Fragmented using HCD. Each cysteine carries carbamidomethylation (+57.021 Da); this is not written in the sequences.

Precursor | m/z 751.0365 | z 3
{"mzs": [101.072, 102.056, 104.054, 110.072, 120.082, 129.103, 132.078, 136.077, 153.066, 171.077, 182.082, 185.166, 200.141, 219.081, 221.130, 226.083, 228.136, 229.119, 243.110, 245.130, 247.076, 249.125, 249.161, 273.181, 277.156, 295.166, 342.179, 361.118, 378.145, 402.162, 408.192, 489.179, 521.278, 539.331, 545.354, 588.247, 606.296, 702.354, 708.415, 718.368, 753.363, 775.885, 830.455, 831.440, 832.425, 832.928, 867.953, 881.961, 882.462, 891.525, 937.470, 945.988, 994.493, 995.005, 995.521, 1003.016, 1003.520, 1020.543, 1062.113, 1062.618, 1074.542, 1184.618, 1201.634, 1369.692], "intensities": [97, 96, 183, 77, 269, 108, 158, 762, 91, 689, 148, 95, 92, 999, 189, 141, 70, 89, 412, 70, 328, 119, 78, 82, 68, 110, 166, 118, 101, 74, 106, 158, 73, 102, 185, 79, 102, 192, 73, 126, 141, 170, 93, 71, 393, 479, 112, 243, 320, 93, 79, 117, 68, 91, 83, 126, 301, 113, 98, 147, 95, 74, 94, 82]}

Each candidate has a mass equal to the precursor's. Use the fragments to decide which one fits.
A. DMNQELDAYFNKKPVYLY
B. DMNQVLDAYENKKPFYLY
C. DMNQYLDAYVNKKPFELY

The peptide is DMNQVLDAYENKKPFYLY (B). Matched ions (b and y): 8 for A, 15 for B and 8 for C.

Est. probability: 0.99
Assigned peaks:
mz,ion
101.072,immonium Q
102.056,immonium E
104.054,immonium M
120.082,immonium F
136.077,immonium Y
182.082,y1
200.141,internal-QV-CO
219.081,a2
228.136,internal-QV
229.119,internal-LD
243.110,internal-NQ
245.130,internal-PF
247.076,b2
277.156,y2-H2O
295.166,y2
342.179,internal-NQV
361.118,b3
408.192,internal-PFY
489.179,b4
521.278,internal-PFYL
588.247,b5
702.354,y5
718.368,y11(2+)
775.885,y12(2+)
830.455,y6
832.425,y13(2+)
832.928,y13(2+) isotope
881.961,y14(2+)
882.462,y14(2+) isotope
937.470,y15-NH3(2+)
945.988,y15(2+)
994.493,y16-NH3(2+)
1003.016,y16(2+)
1184.618,y9-NH3
1201.634,y9